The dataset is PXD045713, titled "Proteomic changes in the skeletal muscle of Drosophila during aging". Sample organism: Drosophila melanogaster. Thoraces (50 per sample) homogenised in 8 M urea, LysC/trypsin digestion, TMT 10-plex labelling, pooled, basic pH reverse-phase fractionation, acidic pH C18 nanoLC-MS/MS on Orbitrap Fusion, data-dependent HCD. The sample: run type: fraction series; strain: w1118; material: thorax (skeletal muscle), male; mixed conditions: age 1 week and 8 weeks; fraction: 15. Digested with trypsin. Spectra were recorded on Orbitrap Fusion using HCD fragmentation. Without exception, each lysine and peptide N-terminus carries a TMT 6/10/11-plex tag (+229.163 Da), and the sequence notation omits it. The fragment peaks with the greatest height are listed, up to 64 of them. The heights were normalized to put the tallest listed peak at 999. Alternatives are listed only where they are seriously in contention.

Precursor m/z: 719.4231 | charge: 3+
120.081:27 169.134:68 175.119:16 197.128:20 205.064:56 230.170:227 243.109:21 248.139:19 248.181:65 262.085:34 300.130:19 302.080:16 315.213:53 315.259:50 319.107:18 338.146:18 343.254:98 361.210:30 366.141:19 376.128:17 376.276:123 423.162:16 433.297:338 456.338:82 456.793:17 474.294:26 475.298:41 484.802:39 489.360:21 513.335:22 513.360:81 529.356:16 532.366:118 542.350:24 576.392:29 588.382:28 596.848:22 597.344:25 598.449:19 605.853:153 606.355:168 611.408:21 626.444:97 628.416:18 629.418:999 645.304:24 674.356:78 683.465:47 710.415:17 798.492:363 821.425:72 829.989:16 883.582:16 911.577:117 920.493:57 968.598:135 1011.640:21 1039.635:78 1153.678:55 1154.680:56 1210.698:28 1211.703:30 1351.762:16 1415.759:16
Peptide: ILGLGDLGANGM(ox)GIPVGK
Confidence: high, 99%
Formula: C90[13C]8H168N22[15N]2O27S
Matched intensity: 75%
Precursor neutral mass: 2155.247 Da
Peaks accounted for:
120.081 27 ?
169.134 68 PV-CO internal
175.119 16 ?
197.128 20 PV internal
205.064 56 GM(ox) internal
230.170 227 whole tag
243.109 21 GAN internal
248.139 19 ?
248.181 65 ?
262.085 34 GM(ox)G internal
300.130 19 GANG internal
302.080 16 ?
315.213 53 y4++
315.259 50 a1
319.107 18 NGM(ox) internal
338.146 18 ?
343.254 98 b1
361.210 30 ?
366.141 19 ?
376.128 17 NGM(ox)G internal
376.276 123 y1
423.162 16 ?
433.297 338 y2
456.338 82 b2
456.793 17 ?
474.294 26 ?
475.298 41 ?
484.802 39 ?
489.360 21 ?
513.335 22 ?
513.360 81 b3
529.356 16 ?
532.366 118 y3
542.350 24 ?
576.392 29 ?
588.382 28 ?
596.848 22 ?
597.344 25 ?
598.449 19 a4
605.853 153 ?
606.355 168 ?
611.408 21 y4-H2O
626.444 97 b4
628.416 18 ?
629.418 999 y4
645.304 24 ?
674.356 78 ?
683.465 47 b5
710.415 17 ?
798.492 363 b6
821.425 72 ?
829.989 16 ?
883.582 16 a7
911.577 117 b7
920.493 57 ?
968.598 135 b8
1011.640 21 a9
1039.635 78 b9
1153.678 55 b10
1154.680 56 b10 iso1
1210.698 28 b11
1211.703 30 b11 iso1
1351.762 16 ?
1415.759 16 ?